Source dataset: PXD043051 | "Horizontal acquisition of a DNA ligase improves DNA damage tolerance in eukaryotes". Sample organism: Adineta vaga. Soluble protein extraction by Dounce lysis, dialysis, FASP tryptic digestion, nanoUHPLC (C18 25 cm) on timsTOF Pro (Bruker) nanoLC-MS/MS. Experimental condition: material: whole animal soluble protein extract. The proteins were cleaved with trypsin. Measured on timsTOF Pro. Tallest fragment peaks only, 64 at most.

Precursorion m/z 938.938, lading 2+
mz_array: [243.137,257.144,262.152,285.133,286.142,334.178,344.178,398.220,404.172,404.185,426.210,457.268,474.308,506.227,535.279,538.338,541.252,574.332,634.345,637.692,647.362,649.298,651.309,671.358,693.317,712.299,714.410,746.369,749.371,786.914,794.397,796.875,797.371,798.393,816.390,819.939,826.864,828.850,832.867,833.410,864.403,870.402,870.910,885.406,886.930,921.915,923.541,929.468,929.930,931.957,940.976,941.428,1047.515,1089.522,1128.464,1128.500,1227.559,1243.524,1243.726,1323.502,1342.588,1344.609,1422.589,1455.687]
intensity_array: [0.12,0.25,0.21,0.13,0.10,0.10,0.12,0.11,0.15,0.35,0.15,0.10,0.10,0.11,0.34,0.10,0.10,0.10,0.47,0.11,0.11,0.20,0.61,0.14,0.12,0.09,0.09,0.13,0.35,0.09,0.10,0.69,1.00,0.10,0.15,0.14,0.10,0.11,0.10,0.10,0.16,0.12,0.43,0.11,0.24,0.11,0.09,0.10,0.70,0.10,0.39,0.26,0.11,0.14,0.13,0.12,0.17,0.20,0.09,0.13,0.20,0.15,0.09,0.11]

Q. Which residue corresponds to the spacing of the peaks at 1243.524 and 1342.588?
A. Spacing 99.064 -> valine (V), residue mass 99.068.

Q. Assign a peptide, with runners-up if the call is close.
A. HFHIVDDQSFPYESR
Conf.: 99%
Not ruled out: n/a

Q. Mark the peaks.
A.
262.152 y2
651.309 y5
798.393 y6
885.406 y7
1128.500 y9
1243.524 y10
1342.588 y11
1455.687 y12
796.875 y13++
870.402 y14++
285.133 b2
535.279 b4
634.345 b5
749.371 b6
864.403 b7
404.185 b3-H2O
257.144 a2
929.930 precursor-H2O++
398.220 int FHI
797.371 y13++ 13C

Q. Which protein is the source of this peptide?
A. beta-N-acetylhexosaminidase (XAT740_LOCUS10990, A0A814DNE8, Adineta ricciae), residues 1233 to 1247 (not unique: other genes encoding it, 5).

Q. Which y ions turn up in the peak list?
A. y2, y5, y6, y7, y9, y10, y11, y12, y13 and y14.

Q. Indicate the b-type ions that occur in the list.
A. b2, b4, b5, b6 and b7.